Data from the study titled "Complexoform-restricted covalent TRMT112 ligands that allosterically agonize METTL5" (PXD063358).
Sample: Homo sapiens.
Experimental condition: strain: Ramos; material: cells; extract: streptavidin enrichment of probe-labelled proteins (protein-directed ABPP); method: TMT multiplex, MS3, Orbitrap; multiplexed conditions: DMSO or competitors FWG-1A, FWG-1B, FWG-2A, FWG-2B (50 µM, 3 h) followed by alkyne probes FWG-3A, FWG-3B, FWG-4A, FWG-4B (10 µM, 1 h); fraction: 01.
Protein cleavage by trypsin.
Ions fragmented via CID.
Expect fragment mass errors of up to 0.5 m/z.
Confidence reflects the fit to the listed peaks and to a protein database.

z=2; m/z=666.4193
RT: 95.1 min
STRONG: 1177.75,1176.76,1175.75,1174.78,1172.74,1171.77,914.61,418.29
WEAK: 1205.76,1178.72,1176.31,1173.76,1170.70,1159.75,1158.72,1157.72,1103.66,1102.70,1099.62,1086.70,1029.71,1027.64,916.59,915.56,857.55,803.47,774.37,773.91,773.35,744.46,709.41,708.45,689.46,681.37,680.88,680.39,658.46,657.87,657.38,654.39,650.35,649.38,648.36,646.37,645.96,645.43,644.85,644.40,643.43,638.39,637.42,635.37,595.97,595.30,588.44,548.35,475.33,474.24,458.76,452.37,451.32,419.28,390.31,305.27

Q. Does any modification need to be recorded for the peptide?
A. Modified: yes (a TMTpro tag on the N-terminus).

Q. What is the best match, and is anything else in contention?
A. (tmtpro)-IGLTNLLGAR
Chance of being right: 0.99

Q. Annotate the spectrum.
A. a1 390.31 | b1 418.29 | b1 M+1 419.28 | b2 475.33 | b3 588.44 | y6 643.43 | p-H2O++ 657.38 | b4 689.46 | y7 744.46 | b5 803.47 | y8 857.55 | y9 914.61 | y9 M+1 915.56 | b7 1029.71 | b8 1086.70 | b9 1157.72 | b9 M+1 1158.72